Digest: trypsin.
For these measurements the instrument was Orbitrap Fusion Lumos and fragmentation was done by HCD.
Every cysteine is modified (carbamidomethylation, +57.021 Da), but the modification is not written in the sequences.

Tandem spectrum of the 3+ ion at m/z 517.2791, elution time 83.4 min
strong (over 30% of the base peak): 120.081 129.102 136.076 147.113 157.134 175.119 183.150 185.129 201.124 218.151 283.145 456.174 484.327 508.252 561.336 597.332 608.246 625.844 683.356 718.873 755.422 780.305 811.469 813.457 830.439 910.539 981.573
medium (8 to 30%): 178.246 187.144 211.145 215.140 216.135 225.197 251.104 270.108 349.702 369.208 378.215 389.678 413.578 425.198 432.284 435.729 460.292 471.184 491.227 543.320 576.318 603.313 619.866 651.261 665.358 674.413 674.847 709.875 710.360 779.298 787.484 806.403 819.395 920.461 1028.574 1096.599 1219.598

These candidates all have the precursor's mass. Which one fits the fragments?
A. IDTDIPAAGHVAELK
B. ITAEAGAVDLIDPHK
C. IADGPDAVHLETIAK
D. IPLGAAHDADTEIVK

Best fit: C

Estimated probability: 99%
Annotated peaks: 129.102 (y1-H2O+), 147.113 (y1+), 157.134 (a2+), 185.129 (b2+), 201.124 (y2-NH3+), 218.151 (y2+), 270.108 (DGP internal), 432.284 (y4+), 543.320 (y5-H2O+), 597.332 (y11++), 625.844 (y12++), 674.413 (y6+), 674.847 (y13-NH3++), 683.356 (y13++), 709.875 (y14-H2O++), 710.360 (y14-NH3++), 718.873 (y14++), 811.469 (y7+), 910.539 (y8+), 981.573 (y9+), 1096.599 (y10+), 1219.598 (b12+)